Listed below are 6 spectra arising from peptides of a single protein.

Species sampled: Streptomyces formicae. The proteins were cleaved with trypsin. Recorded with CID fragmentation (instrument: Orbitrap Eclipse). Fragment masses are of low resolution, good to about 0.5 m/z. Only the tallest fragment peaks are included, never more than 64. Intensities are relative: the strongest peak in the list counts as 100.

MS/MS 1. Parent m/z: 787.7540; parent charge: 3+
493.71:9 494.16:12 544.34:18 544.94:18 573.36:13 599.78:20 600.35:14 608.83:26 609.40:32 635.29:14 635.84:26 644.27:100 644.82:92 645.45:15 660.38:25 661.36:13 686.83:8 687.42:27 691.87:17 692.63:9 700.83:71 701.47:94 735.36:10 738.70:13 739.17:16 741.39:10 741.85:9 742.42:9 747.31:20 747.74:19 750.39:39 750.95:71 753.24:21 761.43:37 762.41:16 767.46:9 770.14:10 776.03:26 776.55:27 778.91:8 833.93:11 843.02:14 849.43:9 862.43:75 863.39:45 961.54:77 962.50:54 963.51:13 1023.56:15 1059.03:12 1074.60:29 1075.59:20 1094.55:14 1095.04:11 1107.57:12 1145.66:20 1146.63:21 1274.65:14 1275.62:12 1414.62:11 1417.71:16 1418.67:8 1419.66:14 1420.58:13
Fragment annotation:
y5	573.36
y6 +S	660.38
y7 +T	761.43
y8 +T	862.43
y9 +V	961.54
y10 +I	1074.60
y11 +A	1145.66
y12 +E	1274.65
b5	849.43
b7²⁺ +HT	544.34
b8²⁺ +E	608.83
b9²⁺ +A	644.27
b10²⁺ +I	700.83
b11²⁺ +V	750.39
b18²⁺	1094.55
b3-H2O	687.42
b10-H2O²⁺	691.87
b11-H2O²⁺	741.39
y6 iso1	661.36
y7 iso1	762.41
y8 iso1	863.39
y9 iso1	962.50
y10 iso1	1075.59
y12 iso1	1275.62
Matches:
1. [TMTpro]-LWTSGHTEAIVTTSQQAAR, 99%

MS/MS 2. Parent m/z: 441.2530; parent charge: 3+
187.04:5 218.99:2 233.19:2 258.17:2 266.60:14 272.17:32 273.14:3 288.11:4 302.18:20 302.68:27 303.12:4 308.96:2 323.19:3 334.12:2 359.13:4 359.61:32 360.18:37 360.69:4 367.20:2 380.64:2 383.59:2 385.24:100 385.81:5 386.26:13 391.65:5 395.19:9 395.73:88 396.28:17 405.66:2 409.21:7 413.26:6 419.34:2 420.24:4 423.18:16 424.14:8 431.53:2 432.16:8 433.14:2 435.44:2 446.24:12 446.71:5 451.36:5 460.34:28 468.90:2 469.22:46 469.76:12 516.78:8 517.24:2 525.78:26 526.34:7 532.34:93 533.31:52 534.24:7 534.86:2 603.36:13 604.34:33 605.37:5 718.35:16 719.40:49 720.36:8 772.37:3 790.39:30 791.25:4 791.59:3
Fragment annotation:
y2 +PR	272.17
y3 +L	385.24
y4 +F	532.34
y4²⁺	266.60
y5 +A	603.36
y5²⁺	302.18
y6 +D	718.35
y6²⁺	359.61
y7²⁺ +A	395.19
b1 +[TMTpro]-D	420.24
b3 +IA	604.34
b4 +D	719.40
b5 +A	790.39
b6²⁺ +F	469.22
b7²⁺ +L	525.78
y3-H2O	367.20
b6-H2O²⁺	460.34
b7-H2O²⁺	516.78
b3 iso1	605.37
b4 iso1	720.36
b5 iso1	791.25
Matches:
1. [TMTpro]-DIADAFLPR, 99%

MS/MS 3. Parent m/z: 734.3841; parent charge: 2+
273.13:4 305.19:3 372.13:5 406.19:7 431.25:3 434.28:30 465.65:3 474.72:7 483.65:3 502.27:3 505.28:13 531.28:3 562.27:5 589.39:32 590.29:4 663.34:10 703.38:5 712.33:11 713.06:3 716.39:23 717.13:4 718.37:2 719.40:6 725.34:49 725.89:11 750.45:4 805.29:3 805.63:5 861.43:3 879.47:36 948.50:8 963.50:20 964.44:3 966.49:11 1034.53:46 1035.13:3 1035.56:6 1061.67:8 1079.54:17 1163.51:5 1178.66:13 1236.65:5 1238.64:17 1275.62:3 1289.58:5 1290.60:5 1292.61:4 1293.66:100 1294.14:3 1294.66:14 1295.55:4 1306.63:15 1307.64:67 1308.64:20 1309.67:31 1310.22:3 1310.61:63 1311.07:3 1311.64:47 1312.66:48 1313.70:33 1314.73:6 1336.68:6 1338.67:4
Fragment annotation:
y4	502.27
y5 +S	589.39
y9	963.50
y10 +A	1034.53
b1 +[TMTpro]-E	434.28
b2 +A	505.28
b3 +G	562.27
b4 +T	663.34
b5 +S	750.45
b6 +E	879.47
b7 +S	966.49
b8 +I	1079.54
b9 +V	1178.66
b10 +D	1293.66
y2-NH3	273.13
y3-NH3	372.13
b6-H2O	861.43
b7-H2O	948.50
b8-H2O	1061.67
b10-H2O	1275.62
a1	406.19
p-H2O²⁺	725.34
y5 iso1	590.29
y9 iso1	964.44
Matches:
1. [TMTpro]-EAGTSESIVDR, 99%

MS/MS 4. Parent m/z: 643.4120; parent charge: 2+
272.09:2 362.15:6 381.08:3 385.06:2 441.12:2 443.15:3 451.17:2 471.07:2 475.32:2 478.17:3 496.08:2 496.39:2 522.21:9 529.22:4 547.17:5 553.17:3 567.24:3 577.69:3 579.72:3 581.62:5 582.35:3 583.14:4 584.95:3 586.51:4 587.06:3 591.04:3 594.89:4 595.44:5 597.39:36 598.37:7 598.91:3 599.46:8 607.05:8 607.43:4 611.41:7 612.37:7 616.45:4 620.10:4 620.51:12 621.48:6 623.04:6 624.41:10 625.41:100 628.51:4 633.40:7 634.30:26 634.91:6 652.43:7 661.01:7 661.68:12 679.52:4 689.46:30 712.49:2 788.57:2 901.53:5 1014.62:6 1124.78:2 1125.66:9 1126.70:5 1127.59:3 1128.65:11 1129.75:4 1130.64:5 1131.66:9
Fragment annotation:
y2 +PR	272.09
y5 +VLI	597.39
y6 +D	712.49
b1 +[TMTpro]-G	362.15
b2 +L	475.32
b4 +VD	689.46
b6 +VL	901.53
b7 +I	1014.62
p-H2O²⁺	634.30
y5 iso1	598.37
Matches:
1. [TMTpro]-GLVDVLIPR, 99%

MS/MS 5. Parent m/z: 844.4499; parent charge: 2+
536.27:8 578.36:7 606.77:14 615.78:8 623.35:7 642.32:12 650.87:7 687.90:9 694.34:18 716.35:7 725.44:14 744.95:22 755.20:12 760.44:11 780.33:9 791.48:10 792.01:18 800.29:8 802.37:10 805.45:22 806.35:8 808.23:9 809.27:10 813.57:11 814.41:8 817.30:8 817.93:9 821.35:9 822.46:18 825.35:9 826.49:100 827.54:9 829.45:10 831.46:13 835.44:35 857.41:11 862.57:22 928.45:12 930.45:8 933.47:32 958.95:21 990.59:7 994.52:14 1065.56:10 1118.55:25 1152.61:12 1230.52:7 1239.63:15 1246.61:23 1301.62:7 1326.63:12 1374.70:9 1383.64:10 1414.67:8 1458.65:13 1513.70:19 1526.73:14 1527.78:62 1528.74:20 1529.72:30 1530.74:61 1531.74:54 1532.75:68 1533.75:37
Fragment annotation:
y7	760.44
y8 +A	831.46
y9 +Y	994.52
y10 +A	1065.56
y11 +S	1152.61
y12 +S	1239.63
y13 +S	1326.63
b3 +[TMTpro]-GSS	536.27
b4 +S	623.35
b5 +A	694.34
b6 +Y	857.41
b7 +A	928.45
b10 +SNT	1230.52
b11 +A	1301.62
b12 +L	1414.67
b13 +V	1513.70
a6	829.45
p-H2O²⁺	835.44
Matches:
1. [TMTpro]-GSSSAYASNTALVR, 99%

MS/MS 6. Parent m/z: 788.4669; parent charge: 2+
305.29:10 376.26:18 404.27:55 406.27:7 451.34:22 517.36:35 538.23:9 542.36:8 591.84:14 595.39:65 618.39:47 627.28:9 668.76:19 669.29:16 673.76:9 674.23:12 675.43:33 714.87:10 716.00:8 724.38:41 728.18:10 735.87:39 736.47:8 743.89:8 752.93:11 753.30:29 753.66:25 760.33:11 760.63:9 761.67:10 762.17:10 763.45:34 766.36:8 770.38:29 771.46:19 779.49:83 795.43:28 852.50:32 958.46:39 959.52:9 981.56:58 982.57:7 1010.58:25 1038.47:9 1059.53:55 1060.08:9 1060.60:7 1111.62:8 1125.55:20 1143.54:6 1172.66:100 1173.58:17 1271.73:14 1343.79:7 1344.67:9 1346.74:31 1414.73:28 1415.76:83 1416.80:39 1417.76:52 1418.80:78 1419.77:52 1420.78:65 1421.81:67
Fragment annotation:
y1 +K[TMTpro]	451.34
y2 +S	538.23
y3 +G	595.39
y4 +E	724.38
y5 +A	795.43
y6 +Y	958.46
y7 +T	1059.53
y8 +L	1172.66
b1 +[TMTpro]-V	404.27
b2 +L	517.36
b3 +T	618.39
b5 +YA	852.50
b6 +E	981.56
b7 +G	1038.47
b8 +S	1125.55
b4-H2O	763.45
a1	376.26
a7	1010.58
p-H2O²⁺	779.49
y6 iso1	959.52
b6 iso1	982.57
y8 iso1	1173.58
Matches:
1. [TMTpro]-VLTYAEGSK[TMTpro], 99%

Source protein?
Gamma-glutamyl phosphate reductase (proA, A0A291Q8B3).

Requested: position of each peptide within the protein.
EAGTSESIVDR (69-79), GSSSAYASNTALVR (158-171), GLVDVLIPR (206-214), DIADAFLPR (278-286), VLTYAEGSK (304-312), LWTSGHTEAIVTTSQQAAR (349-367).

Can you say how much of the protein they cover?
covered=71; length=430 residues; coverage=17%